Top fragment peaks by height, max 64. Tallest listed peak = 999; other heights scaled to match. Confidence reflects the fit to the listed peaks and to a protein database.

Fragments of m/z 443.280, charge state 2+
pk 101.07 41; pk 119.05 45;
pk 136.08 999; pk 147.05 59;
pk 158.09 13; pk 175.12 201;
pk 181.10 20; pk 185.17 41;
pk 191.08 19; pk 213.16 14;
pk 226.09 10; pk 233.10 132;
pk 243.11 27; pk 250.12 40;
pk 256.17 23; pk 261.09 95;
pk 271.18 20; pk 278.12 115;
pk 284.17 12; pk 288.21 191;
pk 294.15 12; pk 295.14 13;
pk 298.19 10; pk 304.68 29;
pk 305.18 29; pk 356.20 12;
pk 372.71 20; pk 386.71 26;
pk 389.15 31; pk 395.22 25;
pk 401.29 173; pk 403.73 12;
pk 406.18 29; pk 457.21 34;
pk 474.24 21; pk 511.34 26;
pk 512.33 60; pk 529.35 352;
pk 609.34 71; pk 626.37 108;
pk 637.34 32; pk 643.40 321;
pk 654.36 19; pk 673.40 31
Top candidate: VLVEQAVK
Conf.: toss-up
Observed mass: 884.545 Da
What each peak is: 185.17 = a_2; 213.16 = b_2; 673.40 = y_6

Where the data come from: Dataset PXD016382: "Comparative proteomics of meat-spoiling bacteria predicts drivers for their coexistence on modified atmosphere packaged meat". Recorded for this sample: material: bacterial cells; medium: meat simulation medium; time: exponential growth phase. Peptides were generated by digestion with trypsin. Precursors were fragmented using HCD; instrument: Q Exactive HF-X.